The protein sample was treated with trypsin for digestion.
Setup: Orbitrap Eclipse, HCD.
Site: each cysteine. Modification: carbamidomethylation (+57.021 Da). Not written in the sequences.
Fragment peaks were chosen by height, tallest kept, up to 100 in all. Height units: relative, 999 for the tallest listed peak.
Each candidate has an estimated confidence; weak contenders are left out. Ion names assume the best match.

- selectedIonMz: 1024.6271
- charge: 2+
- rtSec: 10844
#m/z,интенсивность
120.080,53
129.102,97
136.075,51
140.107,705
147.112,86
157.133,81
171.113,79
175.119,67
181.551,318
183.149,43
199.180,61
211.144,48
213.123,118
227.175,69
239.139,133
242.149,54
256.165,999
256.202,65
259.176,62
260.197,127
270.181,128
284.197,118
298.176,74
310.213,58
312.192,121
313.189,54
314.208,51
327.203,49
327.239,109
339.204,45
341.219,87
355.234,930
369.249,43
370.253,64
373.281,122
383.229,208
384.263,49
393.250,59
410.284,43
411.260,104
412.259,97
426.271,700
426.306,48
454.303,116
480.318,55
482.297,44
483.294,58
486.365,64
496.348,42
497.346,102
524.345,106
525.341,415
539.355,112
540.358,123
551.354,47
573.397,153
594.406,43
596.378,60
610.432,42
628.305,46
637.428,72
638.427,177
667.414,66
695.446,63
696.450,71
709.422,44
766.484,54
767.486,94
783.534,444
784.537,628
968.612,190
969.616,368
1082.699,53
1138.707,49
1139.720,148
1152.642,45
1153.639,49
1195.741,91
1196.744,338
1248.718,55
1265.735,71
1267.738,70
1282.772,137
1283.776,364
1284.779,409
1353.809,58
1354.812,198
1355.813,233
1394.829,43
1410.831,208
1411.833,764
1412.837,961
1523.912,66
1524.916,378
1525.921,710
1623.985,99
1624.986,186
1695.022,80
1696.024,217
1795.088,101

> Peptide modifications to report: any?
Yes, specifically propionylation on K2.

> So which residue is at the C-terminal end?
K, that is, lysine.

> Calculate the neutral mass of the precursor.
Using (m/z − 1.00728) × 2, the mass is 2047.240 Da.

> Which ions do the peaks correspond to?
129.102  y1-H2O+
147.112  y1+
239.139  b2-NH3+
242.149  internal LGA
256.165  b2+
260.197  y2+
270.181  internal VAV
284.197  internal AVL
298.176  internal PLS
314.208  internal LSL
327.239  a3+
339.204  internal QPL
341.219  internal AVLG
355.234  b3+
373.281  y3+
411.260  internal PLSL
426.271  b4+
454.303  internal K[Propionyl]VAV
486.365  y4+
497.346  a5+
524.345  internal PLSLL
525.341  b5+
573.397  y5+
610.432  a6+
637.428  internal PLSLLL
638.427  b6+
695.446  b7+
766.484  b8+
783.534  y7+
968.612  y9+
1195.741  y12+
1282.772  y13+
1353.809  y14+
1410.831  y15+
1523.912  y16+

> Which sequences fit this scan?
{"AK[Propionyl]VAVLGASGGIGQPLSLLLK": "high, 90%"}

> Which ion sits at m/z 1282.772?
You are looking at y13+ at m/z 1282.772, which corresponds to the last 13 residues (SGGIGQPLSLLLK), charge 1+.